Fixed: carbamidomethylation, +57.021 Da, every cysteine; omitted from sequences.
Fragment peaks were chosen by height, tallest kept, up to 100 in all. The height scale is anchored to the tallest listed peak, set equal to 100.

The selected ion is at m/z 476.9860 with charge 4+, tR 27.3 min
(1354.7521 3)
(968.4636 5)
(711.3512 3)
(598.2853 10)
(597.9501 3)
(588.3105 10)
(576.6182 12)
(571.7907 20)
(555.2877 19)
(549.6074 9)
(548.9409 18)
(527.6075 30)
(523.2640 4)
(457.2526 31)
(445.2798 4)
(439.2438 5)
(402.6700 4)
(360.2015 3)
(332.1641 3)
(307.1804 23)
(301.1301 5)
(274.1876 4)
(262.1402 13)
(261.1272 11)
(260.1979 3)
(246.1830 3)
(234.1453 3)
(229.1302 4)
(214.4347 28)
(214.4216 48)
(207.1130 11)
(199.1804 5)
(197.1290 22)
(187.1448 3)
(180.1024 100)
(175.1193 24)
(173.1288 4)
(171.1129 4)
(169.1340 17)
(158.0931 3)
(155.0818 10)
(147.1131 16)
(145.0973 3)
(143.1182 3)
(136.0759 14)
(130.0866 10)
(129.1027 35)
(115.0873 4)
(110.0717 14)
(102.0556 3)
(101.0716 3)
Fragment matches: 175.12 is y1, 360.20 is y4, 457.25 is y5, 229.13 is y5^2, 307.18 is y6^2, 523.26 is y10^2, 571.79 is y11^2, 548.94 is y15^3, 597.95 is y16^3, 261.13 is b2, 332.16 is b3, 158.09 is y1-NH3, 711.35 is y7-NH3, 197.13 is b2-CH4SO, 439.24 is int(QRPG), 101.07 is Q immonium, 136.08 is Y immonium
Proposed sequence: LM(+15.99)AM(+15.99)QRPGPYDRPGAGR
Conf.: 0.99
Mods: oxidation on M2 and oxidation on M4 | Calculated mass: 1903.9145 Da | Precursor error: +0.2 ppm | Backbone bonds with an ion: 9 of 16 | Measured neutral mass: 1903.915 Da | Stretches of unproven order: M4-R6, G8-D11, G14-G16

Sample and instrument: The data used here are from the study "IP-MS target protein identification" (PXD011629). Sample details: material: SDS-PAGE gel band of immunoprecipitate; treatment: immunoprecipitation with monoclonal antibody; extract: antibody pull-down, in-gel digest. The enzyme used for digestion was trypsin. How were the ions fragmented? By HCD.